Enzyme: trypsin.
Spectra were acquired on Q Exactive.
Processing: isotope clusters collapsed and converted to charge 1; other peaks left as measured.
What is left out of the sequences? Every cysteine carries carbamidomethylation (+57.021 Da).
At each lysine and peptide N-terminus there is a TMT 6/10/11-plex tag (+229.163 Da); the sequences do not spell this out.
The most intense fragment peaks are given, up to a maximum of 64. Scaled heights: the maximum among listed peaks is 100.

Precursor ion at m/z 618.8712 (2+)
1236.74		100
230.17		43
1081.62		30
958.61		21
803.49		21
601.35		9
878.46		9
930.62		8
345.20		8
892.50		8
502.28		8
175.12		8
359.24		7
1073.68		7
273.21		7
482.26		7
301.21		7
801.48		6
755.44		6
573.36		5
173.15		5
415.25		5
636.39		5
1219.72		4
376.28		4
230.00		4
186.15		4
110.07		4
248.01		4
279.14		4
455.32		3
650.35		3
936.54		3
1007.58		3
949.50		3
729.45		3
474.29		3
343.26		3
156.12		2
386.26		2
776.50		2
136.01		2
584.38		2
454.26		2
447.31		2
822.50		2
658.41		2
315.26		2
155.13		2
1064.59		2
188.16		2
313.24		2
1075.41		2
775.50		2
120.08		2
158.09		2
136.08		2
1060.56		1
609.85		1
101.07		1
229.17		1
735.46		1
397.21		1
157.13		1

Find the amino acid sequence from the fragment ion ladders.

The neutral mass calculated from the precursor m/z 618.8712 and charge 2+ is 1235.728 Da.

Here is the y series, read from the C-terminus and starting from water plus a proton (19.018):
y2 279.14: +260.12 = tentatively L/I + M(+15.99), or P + Y, order unknown
y3 636.39: +357.25 = K(+229.16)
y4 735.46: +99.07 = V
y5 822.50: +87.04 = S
y6 936.54: +114.04 = N
Final y -> MH+: 300.20 = A with the terminal +229.16

From the N-terminus, the b series, with one proton (1.007) as its origin:
b1 301.21: +300.20 = A with the terminal +229.16
b2 415.25: +114.04 = N
b3 502.28: +87.03 = S
b4 601.35: +99.07 = V
b5 958.61: +357.26 = K(+229.16)
From the last b ion up to MH+ less water: 260.11 = tentatively L/I + M(+15.99), or P + Y, order unknown

That gives ANSVK[260.12 Da]; these steps do not settle the rest.

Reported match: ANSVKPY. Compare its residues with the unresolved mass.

PY accounts for the 260.12 gap (calc. 260.116).
Whole peptide: calculated 1235.728 Da, measured 1235.728.

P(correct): 0.95
Ion assignments: 136.08: Y immonium, 230.17: whole tag, 273.21: a1, 279.14: y2, 301.21: b1, 415.25: b2, 474.29: a3, 502.28: b3, 573.36: a4, 601.35: b4, 636.39: y3, 735.46: y4, 822.50: y5, 930.62: a5, 936.54: y6, 958.61: b5, 1236.74: parent